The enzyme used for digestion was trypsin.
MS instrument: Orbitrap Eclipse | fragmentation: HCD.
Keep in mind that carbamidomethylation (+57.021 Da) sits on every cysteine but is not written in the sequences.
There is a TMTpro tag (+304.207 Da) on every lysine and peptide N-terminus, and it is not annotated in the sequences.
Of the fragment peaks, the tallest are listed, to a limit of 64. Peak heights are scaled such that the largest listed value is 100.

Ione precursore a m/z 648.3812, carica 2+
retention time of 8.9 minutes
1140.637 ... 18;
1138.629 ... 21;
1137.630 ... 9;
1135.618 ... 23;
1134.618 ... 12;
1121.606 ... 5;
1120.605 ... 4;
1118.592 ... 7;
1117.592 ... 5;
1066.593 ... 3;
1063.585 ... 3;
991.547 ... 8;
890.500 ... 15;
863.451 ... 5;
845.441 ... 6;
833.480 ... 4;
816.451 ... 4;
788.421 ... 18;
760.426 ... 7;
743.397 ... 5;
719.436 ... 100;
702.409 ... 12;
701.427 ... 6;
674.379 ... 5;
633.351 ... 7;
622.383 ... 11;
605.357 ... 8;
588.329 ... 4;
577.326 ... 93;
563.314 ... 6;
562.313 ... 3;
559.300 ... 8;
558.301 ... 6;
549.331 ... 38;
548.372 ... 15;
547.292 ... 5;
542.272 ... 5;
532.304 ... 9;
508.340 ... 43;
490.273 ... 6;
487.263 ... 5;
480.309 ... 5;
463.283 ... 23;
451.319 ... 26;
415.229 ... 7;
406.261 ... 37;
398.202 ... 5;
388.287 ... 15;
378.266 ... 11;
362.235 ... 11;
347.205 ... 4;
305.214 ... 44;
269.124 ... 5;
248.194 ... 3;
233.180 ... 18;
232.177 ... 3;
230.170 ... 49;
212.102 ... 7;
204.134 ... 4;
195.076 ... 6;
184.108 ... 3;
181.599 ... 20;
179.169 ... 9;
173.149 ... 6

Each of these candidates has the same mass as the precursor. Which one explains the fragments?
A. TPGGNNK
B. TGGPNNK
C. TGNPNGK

C, which is TGNPNGK.

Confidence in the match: near certain
Annotated peaks:
mz,ion
719.436,y4
577.326,b3
305.214,intact tag
508.340,y2
549.331,a3
406.261,b1
451.319,y1
463.283,b2
788.421,b5
890.500,y6
702.409,y4-NH3
622.383,y3
378.266,a1
605.357,y3-NH3
212.102,int. NP
760.426,a5
701.427,y4-H2O
845.441,b6
674.379,b4
269.124,int. GNP
816.451,y5-NH3
833.480,y5
184.108,int. NP-CO